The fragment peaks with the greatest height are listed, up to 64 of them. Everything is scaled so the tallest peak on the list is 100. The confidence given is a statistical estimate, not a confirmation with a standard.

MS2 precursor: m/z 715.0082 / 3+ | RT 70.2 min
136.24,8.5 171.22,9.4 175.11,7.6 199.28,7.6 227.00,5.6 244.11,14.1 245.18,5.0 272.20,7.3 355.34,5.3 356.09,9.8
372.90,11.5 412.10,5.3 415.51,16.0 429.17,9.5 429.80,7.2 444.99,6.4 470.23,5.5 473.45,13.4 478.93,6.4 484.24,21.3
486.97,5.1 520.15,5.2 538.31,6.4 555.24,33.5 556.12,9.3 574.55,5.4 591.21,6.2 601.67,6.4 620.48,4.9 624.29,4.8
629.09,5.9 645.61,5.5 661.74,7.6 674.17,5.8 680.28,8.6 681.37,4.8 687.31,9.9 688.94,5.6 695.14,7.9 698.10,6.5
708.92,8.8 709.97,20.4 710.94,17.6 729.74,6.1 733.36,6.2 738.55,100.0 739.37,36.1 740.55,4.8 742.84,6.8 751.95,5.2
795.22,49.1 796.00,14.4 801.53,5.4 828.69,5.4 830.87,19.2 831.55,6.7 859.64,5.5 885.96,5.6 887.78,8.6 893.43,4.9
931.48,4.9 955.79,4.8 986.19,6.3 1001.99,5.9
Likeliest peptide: [Gln->pyro-Glu]-QEDQALGPYADDLRDQGIR
Posterior probability: 99%
Monoisotopic mass: 2141.9978 Da
Explained intensity: 44%
Bond coverage: 8 of 18
Annotation: imm Y = 136.24, y1 = 175.11, b3 = 356.09, y6(2+) = 372.90, y4 = 473.45, b4 = 484.24, b5 = 555.24, b5 isotope = 556.12, y12(2+) = 709.97, y13(2+) = 738.55, y14(2+) = 795.22, y15(2+) = 830.87

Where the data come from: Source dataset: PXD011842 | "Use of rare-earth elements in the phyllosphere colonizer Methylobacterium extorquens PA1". Sample source (organism): Methylorubrum extorquens PA1. Conditions of this sample: strain: PA1; material: bacterial cells; setting: in planta (Arabidopsis thaliana phyllosphere). Digested with trypsin. MS2 spectra: HCD, acquired on Orbitrap Fusion. Expect fragment mass errors of up to 0.5 m/z.